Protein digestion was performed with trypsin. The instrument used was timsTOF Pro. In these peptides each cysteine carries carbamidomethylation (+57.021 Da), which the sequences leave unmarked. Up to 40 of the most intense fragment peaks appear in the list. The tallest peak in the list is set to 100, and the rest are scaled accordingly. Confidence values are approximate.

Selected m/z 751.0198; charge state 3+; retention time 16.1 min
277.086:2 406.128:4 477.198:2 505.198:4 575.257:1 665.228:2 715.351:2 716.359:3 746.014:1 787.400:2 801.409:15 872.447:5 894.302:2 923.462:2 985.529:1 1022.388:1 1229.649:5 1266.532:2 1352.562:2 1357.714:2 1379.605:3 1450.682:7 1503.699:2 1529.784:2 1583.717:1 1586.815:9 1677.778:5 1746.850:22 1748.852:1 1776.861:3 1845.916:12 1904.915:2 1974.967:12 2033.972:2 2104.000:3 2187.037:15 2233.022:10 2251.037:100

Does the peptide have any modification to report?
Yes, namely oxidation on M1.

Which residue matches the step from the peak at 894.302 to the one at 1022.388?
The peaks are 128.086 apart, matching lysine (K) with residue mass 128.095.

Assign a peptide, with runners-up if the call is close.
M[+15.9949]EEVCGGDKPFLAPNDLQSK
Estimated confidence: very high

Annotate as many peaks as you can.
801.409 (y7), 872.447 (y8), 985.529 (y9), 1229.649 (y11), 1529.784 (y14), 1586.815 (y15), 1746.850 (y16), 1845.916 (y17), 923.462 (y17²⁺), 1974.967 (y18), 2104.000 (y19), 277.086 (b2), 406.128 (b3), 505.198 (b4), 665.228 (b5), 894.302 (b8), 1022.388 (b9), 1266.532 (b11), 1379.605 (b12), 477.198 (a4), 2251.037 (prec)

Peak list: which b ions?
b2, b3, b4, b5, b8, b9, b11 and b12.

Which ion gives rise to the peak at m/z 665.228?
mz=665.228; ion=b5; description=the first 5 residues (MEEVC), charge 1+

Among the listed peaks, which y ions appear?
y7, y8, y9, y11, y14, y15, y16, y17, y18 and y19.